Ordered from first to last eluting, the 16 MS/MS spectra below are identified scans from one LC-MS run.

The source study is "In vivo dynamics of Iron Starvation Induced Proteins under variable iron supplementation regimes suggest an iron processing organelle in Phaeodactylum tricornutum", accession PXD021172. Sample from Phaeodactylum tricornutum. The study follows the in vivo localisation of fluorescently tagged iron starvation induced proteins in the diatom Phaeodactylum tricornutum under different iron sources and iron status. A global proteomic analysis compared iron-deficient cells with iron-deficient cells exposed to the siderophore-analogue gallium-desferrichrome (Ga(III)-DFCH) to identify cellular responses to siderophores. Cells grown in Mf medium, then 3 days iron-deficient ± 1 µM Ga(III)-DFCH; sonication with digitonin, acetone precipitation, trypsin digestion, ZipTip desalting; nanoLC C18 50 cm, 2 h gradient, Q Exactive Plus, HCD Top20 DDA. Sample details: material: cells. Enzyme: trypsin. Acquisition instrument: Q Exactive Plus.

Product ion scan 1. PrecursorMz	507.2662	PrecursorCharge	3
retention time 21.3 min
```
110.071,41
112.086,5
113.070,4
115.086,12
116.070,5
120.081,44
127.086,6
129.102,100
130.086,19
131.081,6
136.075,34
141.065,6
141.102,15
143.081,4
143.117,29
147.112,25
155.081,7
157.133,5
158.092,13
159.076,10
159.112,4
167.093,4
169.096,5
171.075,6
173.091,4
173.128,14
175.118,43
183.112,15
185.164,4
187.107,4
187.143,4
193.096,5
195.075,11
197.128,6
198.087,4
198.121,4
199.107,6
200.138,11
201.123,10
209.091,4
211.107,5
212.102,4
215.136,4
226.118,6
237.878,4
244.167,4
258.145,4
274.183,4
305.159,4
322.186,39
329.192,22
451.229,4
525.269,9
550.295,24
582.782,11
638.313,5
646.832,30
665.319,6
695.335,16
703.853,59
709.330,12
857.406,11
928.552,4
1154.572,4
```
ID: INKDREVDVEFR
Confidence in the match: 0.99
PTMs: none; Error: -1.5 ppm; Neutral mass: 1518.777 Da
Marked peaks: 175.12 = y(1), 322.19 = y(2), 451.23 = y(3), 226.12 = y(3)++, 550.30 = y(4), 665.32 = y(5), 525.27 = y(8)++, 582.78 = y(9)++, 646.83 = y(10)++, 703.85 = y(11)++, 158.09 = y(1)-NH3, 305.16 = y(2)-NH3, 638.31 = y(10)-NH3++, 695.34 = y(11)-NH3++, 211.11 = b(2)-NH3, 200.14 = a(2), 112.09 = immonium R-NH3, 120.08 = immonium F

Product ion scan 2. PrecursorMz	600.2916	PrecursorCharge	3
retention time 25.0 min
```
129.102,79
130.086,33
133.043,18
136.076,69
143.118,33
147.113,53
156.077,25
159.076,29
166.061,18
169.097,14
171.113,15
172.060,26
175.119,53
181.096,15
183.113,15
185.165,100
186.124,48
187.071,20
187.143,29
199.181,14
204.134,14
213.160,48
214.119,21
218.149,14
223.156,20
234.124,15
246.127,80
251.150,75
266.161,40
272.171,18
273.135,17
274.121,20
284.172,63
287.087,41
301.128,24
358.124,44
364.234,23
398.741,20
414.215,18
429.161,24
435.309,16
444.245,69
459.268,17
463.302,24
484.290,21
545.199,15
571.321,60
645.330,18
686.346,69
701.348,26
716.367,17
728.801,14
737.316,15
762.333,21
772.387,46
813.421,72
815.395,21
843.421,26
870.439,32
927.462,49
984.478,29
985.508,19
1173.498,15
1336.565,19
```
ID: VLLHYEDNEDSSLHK
Confidence in the match: 0.99
PTMs: none; Error: -0.2 ppm; Neutral mass: 1797.853 Da
Marked peaks: 147.11 = y(1), 284.17 = y(2), 484.29 = y(4), 571.32 = y(5), 686.35 = y(6), 815.40 = y(7), 1173.50 = y(10), 1336.57 = y(11), 737.32 = y(12)++, 213.16 = b(2), 463.30 = b(4), 870.44 = b(7), 984.48 = b(8), 129.10 = y(1)-H2O, 130.09 = y(1)-NH3, 266.16 = y(2)-H2O, 728.80 = y(12)-NH3++, 185.17 = a(2), 435.31 = a(4), 364.23 = int(LLH), 414.22 = int(LHY), 545.20 = int(HYED), 136.08 = immonium Y

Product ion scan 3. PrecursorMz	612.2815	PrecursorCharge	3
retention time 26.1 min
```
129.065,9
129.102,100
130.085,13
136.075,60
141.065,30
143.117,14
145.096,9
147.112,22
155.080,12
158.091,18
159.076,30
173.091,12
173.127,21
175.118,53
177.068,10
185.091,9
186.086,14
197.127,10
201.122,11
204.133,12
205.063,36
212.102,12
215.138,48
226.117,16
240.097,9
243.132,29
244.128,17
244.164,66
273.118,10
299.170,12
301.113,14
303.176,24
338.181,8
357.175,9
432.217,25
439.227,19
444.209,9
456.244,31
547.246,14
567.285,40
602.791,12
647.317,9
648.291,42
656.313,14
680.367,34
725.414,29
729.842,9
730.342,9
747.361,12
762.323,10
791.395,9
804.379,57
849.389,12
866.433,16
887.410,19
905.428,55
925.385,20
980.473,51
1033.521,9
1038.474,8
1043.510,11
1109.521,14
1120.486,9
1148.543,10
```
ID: M[Oxidation]GTAFYDKTGVTDEQR
Confidence in the match: 0.99
PTMs: oxidation on M1; Error: +1.3 ppm; Neutral mass: 1833.823 Da
Marked peaks: 175.12 = y(1), 303.18 = y(2), 432.22 = y(3), 547.25 = y(4), 648.29 = y(5), 747.36 = y(6), 804.38 = y(7), 905.43 = y(8), 1033.52 = y(9), 1148.54 = y(10), 656.31 = y(11)++, 729.84 = y(12)++, 205.06 = b(2), 158.09 = y(1)-NH3, 887.41 = y(8)-H2O, 444.21 = y(8)-H2O++, 141.07 = b(2)-CH4SO, 177.07 = a(2), 136.08 = immonium Y, 730.34 = y(12)++ 13C

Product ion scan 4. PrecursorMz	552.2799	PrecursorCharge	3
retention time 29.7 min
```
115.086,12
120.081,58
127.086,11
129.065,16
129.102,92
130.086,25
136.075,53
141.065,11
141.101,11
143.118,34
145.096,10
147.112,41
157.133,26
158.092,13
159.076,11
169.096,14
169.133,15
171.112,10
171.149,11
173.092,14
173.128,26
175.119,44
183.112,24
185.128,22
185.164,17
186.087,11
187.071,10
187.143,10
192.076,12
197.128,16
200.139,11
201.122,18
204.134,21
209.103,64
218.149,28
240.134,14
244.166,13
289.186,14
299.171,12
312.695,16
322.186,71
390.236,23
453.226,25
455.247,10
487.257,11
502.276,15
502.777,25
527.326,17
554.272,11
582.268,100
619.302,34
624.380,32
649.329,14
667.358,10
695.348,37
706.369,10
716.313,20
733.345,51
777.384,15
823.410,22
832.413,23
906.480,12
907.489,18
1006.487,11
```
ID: AHIMEIQVNGGDTAAK
Confidence in the match: 0.99
PTMs: none; Error: +2.1 ppm; Neutral mass: 1653.818 Da
Marked peaks: 147.11 = y(1), 218.15 = y(2), 289.19 = y(3), 145.10 = y(3)++, 390.24 = y(4), 619.30 = y(7), 733.35 = y(8), 832.41 = y(9), 209.10 = b(2), 322.19 = b(3), 453.23 = b(4), 582.27 = b(5), 695.35 = b(6), 823.41 = b(7), 129.10 = y(1)-H2O, 130.09 = y(1)-NH3, 200.14 = y(2)-H2O, 201.12 = y(2)-NH3, 716.31 = y(8)-NH3, 554.27 = a(5), 667.36 = a(6), 173.09 = int(TA), 487.26 = int(IMEI)

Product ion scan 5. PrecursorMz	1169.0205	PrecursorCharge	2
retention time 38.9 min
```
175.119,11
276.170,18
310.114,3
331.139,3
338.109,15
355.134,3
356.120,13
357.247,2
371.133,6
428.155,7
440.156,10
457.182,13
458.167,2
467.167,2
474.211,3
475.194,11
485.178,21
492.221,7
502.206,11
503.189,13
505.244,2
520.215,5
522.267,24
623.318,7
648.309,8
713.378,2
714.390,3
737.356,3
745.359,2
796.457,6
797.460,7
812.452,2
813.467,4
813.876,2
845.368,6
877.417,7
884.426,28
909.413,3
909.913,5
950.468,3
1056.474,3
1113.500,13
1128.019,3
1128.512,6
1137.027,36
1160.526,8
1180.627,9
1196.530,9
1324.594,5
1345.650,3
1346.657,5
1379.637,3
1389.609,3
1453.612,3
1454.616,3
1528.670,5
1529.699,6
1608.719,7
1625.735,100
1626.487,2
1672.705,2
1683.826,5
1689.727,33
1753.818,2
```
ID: GNGGSFKPGFQM[Oxidation]GGDFNTPSYR
Confidence in the match: 0.90
PTMs: oxidation on M12; Error: -0.7 ppm; Neutral mass: 2336.026 Da
Marked peaks: 175.12 = y(1), 522.27 = y(4), 623.32 = y(5), 737.36 = y(6), 884.43 = y(7), 1056.47 = y(9), 1113.50 = y(10), 1689.73 = y(15), 845.37 = y(15)++, 909.41 = y(16)++, 520.22 = b(6), 648.31 = b(7), 745.36 = b(8), 1453.61 = b(15), 505.24 = y(4)-NH3, 1196.53 = y(11)-CH4SO, 1324.59 = y(12)-CH4SO, 1528.67 = y(14)-CH4SO, 1625.74 = y(15)-CH4SO, 1672.71 = y(15)-NH3, 1753.82 = y(16)-CH4SO, 877.42 = y(16)-CH4SO++, 355.13 = b(5)-H2O, 356.12 = b(5)-NH3, 502.21 = b(6)-H2O, 503.19 = b(6)-NH3, 1389.61 = b(15)-CH4SO, 492.22 = a(6), 1137.03 = precursor-CH4SO++, 909.91 = y(16)++ 13C, 1454.62 = b(15) 13C

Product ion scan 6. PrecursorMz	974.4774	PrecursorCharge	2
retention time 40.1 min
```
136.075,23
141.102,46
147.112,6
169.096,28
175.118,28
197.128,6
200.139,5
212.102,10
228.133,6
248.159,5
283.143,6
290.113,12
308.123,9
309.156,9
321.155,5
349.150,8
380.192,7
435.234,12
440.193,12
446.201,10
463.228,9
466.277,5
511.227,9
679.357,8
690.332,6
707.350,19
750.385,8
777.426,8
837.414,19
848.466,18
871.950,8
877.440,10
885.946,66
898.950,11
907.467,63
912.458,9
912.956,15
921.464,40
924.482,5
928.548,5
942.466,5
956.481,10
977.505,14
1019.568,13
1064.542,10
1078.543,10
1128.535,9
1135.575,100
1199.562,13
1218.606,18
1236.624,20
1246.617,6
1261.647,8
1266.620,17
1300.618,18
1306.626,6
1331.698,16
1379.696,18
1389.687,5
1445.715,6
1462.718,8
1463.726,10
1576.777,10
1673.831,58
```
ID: GSYLNITAGTM[Oxidation]EEVYKR
Confidence in the match: 0.90
PTMs: oxidation on M11; Error: -0.3 ppm; Neutral mass: 1946.940 Da
Marked peaks: 175.12 = y(1), 466.28 = y(3), 1128.54 = y(9), 1199.56 = y(10), 1300.62 = y(11), 707.35 = y(12)++, 308.12 = b(3), 877.44 = b(9), 1135.58 = y(10)-CH4SO, 1236.62 = y(11)-CH4SO, 290.11 = b(3)-H2O, 136.08 = immonium Y

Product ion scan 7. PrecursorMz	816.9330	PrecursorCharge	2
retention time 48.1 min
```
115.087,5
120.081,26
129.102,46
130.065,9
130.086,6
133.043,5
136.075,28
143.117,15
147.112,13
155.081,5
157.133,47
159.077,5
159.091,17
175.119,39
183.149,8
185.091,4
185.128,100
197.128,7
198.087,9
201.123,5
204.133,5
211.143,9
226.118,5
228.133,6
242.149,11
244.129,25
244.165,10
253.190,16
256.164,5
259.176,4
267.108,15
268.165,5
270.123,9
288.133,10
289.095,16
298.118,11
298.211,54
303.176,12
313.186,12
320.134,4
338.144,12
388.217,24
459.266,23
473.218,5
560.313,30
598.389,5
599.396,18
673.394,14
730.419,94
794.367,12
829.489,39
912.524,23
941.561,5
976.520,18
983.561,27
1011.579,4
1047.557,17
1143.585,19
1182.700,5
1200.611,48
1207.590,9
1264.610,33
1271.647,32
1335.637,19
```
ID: ALLAGC[Carbamidomethyl]AM[Oxidation]VGLTGVQR
Confidence in the match: 0.99
PTMs: carbamidomethylation on C6 and oxidation on M8; Error: +1.7 ppm; Neutral mass: 1631.851 Da
Marked peaks: 175.12 = y(1), 303.18 = y(2), 459.27 = y(4), 560.31 = y(5), 673.39 = y(6), 730.42 = y(7), 829.49 = y(8), 976.52 = y(9), 1047.56 = y(10), 1207.59 = y(11), 1264.61 = y(12), 1335.64 = y(13), 185.13 = b(2), 298.21 = b(3), 912.52 = y(9)-CH4SO, 983.56 = y(10)-CH4SO, 1143.59 = y(11)-CH4SO, 1200.61 = y(12)-CH4SO, 1271.65 = y(13)-CH4SO, 157.13 = a(2), 159.08 = int(TG), 228.13 = int(VQ), 242.15 = int(LAG), 289.10 = int(AGC[Carbamidomethyl]), 133.04 = immonium C(cam)

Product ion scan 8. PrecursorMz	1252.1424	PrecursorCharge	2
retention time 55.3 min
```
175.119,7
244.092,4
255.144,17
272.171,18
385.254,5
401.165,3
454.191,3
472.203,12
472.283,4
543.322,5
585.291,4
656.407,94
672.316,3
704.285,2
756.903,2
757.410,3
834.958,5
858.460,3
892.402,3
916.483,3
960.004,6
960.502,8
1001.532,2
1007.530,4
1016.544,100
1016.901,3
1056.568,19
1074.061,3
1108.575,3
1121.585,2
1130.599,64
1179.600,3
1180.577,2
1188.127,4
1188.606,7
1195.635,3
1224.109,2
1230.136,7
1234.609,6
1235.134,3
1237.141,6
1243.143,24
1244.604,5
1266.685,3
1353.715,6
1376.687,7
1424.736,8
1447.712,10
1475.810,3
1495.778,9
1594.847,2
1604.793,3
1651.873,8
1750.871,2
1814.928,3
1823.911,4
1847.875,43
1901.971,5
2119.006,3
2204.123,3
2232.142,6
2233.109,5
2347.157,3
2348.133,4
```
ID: AGDLDISYGVAASARPTSDLASLPR
Confidence in the match: 0.99
PTMs: none; Error: -0.5 ppm; Neutral mass: 2502.270 Da
Marked peaks: 175.12 = y(1), 272.17 = y(2), 385.25 = y(3), 472.28 = y(4), 543.32 = y(5), 656.41 = y(6), 858.46 = y(8), 1056.57 = y(10), 756.90 = y(15)++, 834.96 = y(17)++, 916.48 = y(18)++, 960.00 = y(19)++, 1016.54 = y(20)++, 1074.06 = y(21)++, 1130.60 = y(22)++, 1188.13 = y(23)++, 244.09 = b(3), 472.20 = b(5), 585.29 = b(6), 672.32 = b(7), 892.40 = b(9), 1447.71 = b(15), 1847.88 = b(19), 2119.01 = b(22), 2232.14 = b(23), 255.14 = y(2)-NH3, 1195.64 = y(11)-NH3, 1266.69 = y(12)-NH3, 1353.72 = y(13)-NH3, 1424.74 = y(14)-NH3, 1495.78 = y(15)-NH3, 1594.85 = y(16)-NH3, 1651.87 = y(17)-NH3, 1814.93 = y(18)-NH3, 1901.97 = y(19)-NH3, 1007.53 = y(20)-H2O++, 1121.59 = y(22)-H2O++, 1179.60 = y(23)-NH3++, 454.19 = b(5)-H2O, 2204.12 = a(23), 1243.14 = precursor-H2O++, 401.17 = int(GDLD), 757.41 = y(15)++ 13C, 960.50 = y(19)++ 13C

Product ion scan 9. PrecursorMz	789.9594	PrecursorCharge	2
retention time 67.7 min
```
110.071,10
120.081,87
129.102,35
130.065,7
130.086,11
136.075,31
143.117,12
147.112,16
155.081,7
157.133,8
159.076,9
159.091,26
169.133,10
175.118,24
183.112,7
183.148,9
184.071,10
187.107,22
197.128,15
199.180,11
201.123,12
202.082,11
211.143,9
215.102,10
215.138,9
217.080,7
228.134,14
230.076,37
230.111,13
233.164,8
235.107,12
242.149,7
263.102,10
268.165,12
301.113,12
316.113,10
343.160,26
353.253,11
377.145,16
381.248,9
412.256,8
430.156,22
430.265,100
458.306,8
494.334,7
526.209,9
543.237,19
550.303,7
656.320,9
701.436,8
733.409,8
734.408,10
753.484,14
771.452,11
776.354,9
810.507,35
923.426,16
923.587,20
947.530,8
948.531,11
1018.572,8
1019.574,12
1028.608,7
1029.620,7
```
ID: INDAEILGPLIPSVK
Confidence in the match: 0.99
PTMs: none; Error: +0.9 ppm; Neutral mass: 1577.904 Da
Marked peaks: 147.11 = y(1), 430.27 = y(4), 753.48 = y(7), 810.51 = y(8), 923.59 = y(9), 733.41 = y(14)++, 228.13 = b(2), 343.16 = b(3), 543.24 = b(5), 656.32 = b(6), 129.10 = y(1)-H2O, 130.09 = y(1)-NH3, 412.26 = y(4)-H2O, 526.21 = b(5)-NH3, 268.17 = int(LGP), 301.11 = int(NDA), 316.11 = int(DAE), 381.25 = int(ILGP), 430.16 = int(NDAE)

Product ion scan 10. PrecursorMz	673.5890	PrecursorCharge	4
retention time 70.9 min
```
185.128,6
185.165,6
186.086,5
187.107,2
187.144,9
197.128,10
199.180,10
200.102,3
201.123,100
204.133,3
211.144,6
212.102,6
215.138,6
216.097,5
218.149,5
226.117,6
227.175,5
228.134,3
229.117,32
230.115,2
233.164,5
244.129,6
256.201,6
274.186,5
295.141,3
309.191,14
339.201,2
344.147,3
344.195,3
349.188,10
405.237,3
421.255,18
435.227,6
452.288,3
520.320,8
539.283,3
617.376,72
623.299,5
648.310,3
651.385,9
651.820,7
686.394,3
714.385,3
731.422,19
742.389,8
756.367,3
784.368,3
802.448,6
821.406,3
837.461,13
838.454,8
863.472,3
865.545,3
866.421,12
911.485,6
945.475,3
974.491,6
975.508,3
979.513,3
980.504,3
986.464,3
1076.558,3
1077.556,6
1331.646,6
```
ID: DLEGAQTM[Oxidation]IDKIIDDTNANPVFVR
Confidence in the match: 0.90
PTMs: oxidation on M8; Error: +1.8 ppm; Neutral mass: 2690.327 Da
Marked peaks: 274.19 = y(2), 421.26 = y(3), 520.32 = y(4), 617.38 = y(5), 309.19 = y(5)++, 731.42 = y(6), 802.45 = y(7), 229.12 = b(2), 1331.65 = b(12), 714.39 = y(6)-NH3, 980.50 = y(17)-NH3++, 201.12 = a(2), 186.09 = int(NA), 197.13 = int(PV), 199.18 = int(II-CO), 200.10 = int(AQ), 212.10 = int(NP), 216.10 = int(TN), 227.18 = int(II), 230.12 = int(QT), 244.13 = int(DK), 344.15 = int(IDD), 344.20 = int(PVF)

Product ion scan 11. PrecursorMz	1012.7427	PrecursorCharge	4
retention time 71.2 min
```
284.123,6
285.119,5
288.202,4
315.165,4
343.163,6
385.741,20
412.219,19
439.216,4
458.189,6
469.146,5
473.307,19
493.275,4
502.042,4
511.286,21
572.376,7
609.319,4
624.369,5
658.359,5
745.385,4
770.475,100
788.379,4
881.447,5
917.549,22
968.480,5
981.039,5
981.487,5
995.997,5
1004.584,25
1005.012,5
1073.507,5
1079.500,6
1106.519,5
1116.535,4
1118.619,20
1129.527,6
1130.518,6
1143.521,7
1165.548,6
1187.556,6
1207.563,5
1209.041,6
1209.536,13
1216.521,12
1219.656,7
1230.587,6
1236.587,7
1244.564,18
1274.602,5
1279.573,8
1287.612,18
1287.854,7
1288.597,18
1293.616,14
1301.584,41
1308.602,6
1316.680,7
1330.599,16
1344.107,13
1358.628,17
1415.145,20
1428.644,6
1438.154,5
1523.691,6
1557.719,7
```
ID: AVGDDVDVYSFRGDEEREFVMANLNTNSFPTVNVIK
Confidence in the match: 0.90
PTMs: none; Error: +2.4 ppm; Neutral mass: 4046.942 Da
Marked peaks: 473.31 = y(4), 572.38 = y(5), 770.48 = y(7), 385.74 = y(7)++, 917.55 = y(8), 1004.58 = y(9), 1118.62 = y(10), 1219.66 = y(11), 1005.01 = y(18)++, 343.16 = b(4), 458.19 = b(5), 1143.52 = b(20)++, 1209.04 = b(21)++, 1244.56 = b(22)++, 1301.58 = b(23)++, 1415.15 = b(25)++, 1230.59 = b(33)+++, 1316.68 = y(12)-NH3, 658.36 = y(12)-H2O++, 1557.72 = b(28)-NH3++, 315.17 = a(4), 412.22 = int(PTVN), 511.29 = int(PTVNV), 624.37 = int(PTVNVI), 1209.54 = b(21)++ 13C

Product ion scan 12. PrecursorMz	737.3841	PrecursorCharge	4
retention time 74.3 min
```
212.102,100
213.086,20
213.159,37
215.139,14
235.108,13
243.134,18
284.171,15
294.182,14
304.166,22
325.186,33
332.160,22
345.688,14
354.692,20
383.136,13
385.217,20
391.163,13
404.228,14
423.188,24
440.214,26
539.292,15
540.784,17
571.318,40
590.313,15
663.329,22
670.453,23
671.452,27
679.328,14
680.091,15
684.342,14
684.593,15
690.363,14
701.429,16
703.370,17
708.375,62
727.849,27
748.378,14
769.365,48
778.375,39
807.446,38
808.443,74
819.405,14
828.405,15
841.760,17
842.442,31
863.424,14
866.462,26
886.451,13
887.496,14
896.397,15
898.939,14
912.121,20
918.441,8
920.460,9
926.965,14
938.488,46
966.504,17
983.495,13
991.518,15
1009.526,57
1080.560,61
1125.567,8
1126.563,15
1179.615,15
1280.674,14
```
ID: VIPNLDVFRPADAEETVAAMVHSVTHK
Confidence in the match: 0.90
PTMs: none; Error: +0.1 ppm; Neutral mass: 2945.507 Da
Marked peaks: 284.17 = y(2), 385.22 = y(3), 571.32 = y(5), 708.38 = y(6), 354.69 = y(6)++, 807.45 = y(7), 404.23 = y(7)++, 938.49 = y(8), 1009.53 = y(9), 1080.56 = y(10), 540.78 = y(10)++, 1179.62 = y(11), 590.31 = y(11)++, 1280.67 = y(12), 841.76 = y(23)+++, 912.12 = y(25)+++, 684.34 = y(25)++++, 213.16 = b(2), 690.36 = y(6)-H2O, 345.69 = y(6)-H2O++, 991.52 = y(9)-H2O, 325.19 = int(IPN), 440.21 = int(PNLD), 684.59 = y(25)++++ 13C

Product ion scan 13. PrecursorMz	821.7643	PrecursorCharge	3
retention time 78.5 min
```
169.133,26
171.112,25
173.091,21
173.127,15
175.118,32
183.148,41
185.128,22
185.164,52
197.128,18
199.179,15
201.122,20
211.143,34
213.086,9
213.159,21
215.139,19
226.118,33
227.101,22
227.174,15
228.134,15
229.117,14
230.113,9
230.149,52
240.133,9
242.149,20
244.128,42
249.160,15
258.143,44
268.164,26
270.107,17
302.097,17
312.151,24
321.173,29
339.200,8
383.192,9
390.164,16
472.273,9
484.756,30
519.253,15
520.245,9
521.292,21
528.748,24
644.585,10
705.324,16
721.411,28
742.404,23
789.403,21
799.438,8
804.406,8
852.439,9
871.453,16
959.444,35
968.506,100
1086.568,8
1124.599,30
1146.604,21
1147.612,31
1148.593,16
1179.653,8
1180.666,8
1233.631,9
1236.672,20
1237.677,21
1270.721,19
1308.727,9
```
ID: TAAFQEPVDPVALGVPEYFSVVK
Confidence in the match: 0.99
PTMs: none; Error: -0.9 ppm; Neutral mass: 2462.271 Da
Marked peaks: 173.13 = y(3)++, 742.40 = y(6), 871.45 = y(7), 968.51 = y(8), 484.76 = y(8)++, 1124.60 = y(10), 1237.68 = y(11), 1308.73 = y(12), 173.09 = b(2), 244.13 = b(3), 519.25 = b(5), 959.44 = b(9), 226.12 = b(3)-H2O, 242.15 = int(ALG), 268.16 = int(PVA), 312.15 = int(PVD), 383.19 = int(DPVA), 390.16 = int(PEY)

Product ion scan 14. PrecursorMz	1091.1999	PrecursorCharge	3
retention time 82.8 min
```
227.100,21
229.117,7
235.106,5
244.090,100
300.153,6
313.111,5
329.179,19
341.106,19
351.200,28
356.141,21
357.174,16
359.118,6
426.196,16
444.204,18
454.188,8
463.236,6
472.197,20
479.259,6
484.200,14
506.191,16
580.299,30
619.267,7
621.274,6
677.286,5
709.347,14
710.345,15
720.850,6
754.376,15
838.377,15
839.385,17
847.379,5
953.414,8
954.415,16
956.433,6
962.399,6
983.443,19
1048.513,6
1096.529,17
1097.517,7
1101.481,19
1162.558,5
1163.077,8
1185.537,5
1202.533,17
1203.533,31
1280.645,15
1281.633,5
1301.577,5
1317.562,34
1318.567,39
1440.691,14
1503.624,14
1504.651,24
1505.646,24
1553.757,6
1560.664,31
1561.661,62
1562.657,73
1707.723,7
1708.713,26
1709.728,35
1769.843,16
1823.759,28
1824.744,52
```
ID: LTPEEQSYLDVQVSELC[Carbamidomethyl]ALLNDHDVVER
Confidence in the match: 0.90
PTMs: carbamidomethylation on C17; Error: +2.0 ppm; Neutral mass: 3270.578 Da
Marked peaks: 754.38 = y(6), 983.44 = y(8), 1096.53 = y(9), 1280.65 = y(11), 1553.76 = y(13), 1769.84 = y(15), 1048.51 = y(18)++, 1162.56 = y(20)++, 300.15 = y(5)-H2O++, 426.20 = y(7)-H2O++, 1097.52 = y(19)-NH3++

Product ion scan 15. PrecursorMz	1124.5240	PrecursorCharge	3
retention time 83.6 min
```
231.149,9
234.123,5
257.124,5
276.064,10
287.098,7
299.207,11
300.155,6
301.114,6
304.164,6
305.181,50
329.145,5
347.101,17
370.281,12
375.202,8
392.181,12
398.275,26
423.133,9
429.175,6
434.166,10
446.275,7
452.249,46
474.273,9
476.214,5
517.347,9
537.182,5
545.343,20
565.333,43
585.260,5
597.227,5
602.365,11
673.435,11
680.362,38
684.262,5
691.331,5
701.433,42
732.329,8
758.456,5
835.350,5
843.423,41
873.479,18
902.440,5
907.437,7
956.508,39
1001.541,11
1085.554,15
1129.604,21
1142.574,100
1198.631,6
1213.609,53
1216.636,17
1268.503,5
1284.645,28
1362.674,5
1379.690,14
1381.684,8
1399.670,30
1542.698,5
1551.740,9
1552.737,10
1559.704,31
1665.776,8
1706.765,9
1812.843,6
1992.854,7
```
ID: KVAVFGVGDQQSYGDNFC[Carbamidomethyl]DAAGELYDLFSAK
Confidence in the match: 0.99
PTMs: carbamidomethylation on C18; Error: +1.5 ppm; Neutral mass: 3370.550 Da
Marked peaks: 305.18 = y(3), 452.25 = y(4), 565.33 = y(5), 680.36 = y(6), 843.42 = y(7), 956.51 = y(8), 1085.55 = y(9), 1142.57 = y(10), 1213.61 = y(11), 1284.65 = y(12), 1399.67 = y(13), 1559.70 = y(14), 1706.77 = y(15), 1992.85 = y(18), 299.21 = b(3), 398.28 = b(4), 545.34 = b(5), 602.37 = b(6), 701.43 = b(7), 758.46 = b(8), 873.48 = b(9), 1001.54 = b(10), 1129.60 = b(11), 1216.64 = b(12), 1379.69 = b(13), 1551.74 = b(15), 1665.78 = b(16), 1812.84 = b(17), 691.33 = y(13)-H2O++, 1198.63 = b(12)-H2O, 1362.67 = b(13)-NH3, 370.28 = a(4), 517.35 = a(5), 673.44 = a(7), 257.12 = int(QQ), 276.06 = int(C[Carbamidomethyl]D), 287.10 = int(GDN), 300.16 = int(GEL), 301.11 = int(GDQ), 304.16 = int(VFG), 329.15 = int(GVGD), 347.10 = int(C[Carbamidomethyl]DA), 375.20 = int(AVFG), 392.18 = int(LYD), 423.13 = int(FC[Carbamidomethyl]D), 429.18 = int(GDQQ), 434.17 = int(GDNF), 1552.74 = b(15) 13C

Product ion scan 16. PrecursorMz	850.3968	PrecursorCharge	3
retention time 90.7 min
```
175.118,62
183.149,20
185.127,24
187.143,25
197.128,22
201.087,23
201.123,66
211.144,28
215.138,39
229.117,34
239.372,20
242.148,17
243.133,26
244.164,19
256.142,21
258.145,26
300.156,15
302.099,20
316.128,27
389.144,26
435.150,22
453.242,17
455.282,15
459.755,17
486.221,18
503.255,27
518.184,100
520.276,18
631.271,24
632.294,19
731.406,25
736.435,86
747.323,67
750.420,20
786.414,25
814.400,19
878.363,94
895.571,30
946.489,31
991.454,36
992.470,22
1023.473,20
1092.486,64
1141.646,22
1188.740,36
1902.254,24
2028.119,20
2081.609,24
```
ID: SDWEIIDIEGDALTLMDEGGNQK
Confidence in the match: 0.90
PTMs: none; Error: +1.8 ppm; Neutral mass: 2548.169 Da
Marked peaks: 503.26 = y(5), 632.29 = y(6), 747.32 = y(7), 878.36 = y(8), 991.45 = y(9), 1092.49 = y(10), 389.14 = b(3), 518.18 = b(4), 631.27 = b(5), 258.15 = y(2)-NH3, 486.22 = y(5)-NH3, 300.16 = int(IEG), 302.10 = int(EGD), 455.28 = int(IIDI)